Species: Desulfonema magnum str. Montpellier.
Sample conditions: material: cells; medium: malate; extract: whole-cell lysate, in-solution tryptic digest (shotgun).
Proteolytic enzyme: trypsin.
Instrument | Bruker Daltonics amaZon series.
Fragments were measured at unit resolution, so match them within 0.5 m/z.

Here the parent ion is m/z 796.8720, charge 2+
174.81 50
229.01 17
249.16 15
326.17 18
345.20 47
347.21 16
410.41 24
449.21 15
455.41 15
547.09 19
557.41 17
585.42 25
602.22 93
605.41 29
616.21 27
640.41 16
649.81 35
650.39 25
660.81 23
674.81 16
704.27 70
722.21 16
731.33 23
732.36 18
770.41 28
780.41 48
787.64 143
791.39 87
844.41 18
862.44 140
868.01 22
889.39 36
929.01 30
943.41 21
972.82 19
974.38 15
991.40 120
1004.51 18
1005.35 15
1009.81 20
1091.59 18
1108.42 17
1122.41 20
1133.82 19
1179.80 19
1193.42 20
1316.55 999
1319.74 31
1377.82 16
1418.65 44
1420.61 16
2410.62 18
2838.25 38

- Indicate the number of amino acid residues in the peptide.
  Length: 14 residues.

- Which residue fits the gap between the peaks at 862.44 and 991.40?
  The spacing of 128.96 matches glutamate (E), whose residue mass is 129.04.

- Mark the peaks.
  y12: 1316.55
precursor-H2O++: 787.64
y8: 862.44
y9: 991.40
b5: 602.22
y7: 791.39
y6: 704.27
y3: 345.20
b13: 1418.65
b8: 889.39
y12-H2O++: 649.81
b6: 731.33
b9: 1004.51
y8-H2O: 844.41
y9-NH3: 974.38
a2: 249.16

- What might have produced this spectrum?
  YLPEVEASDEDAVR (confidence 0.99)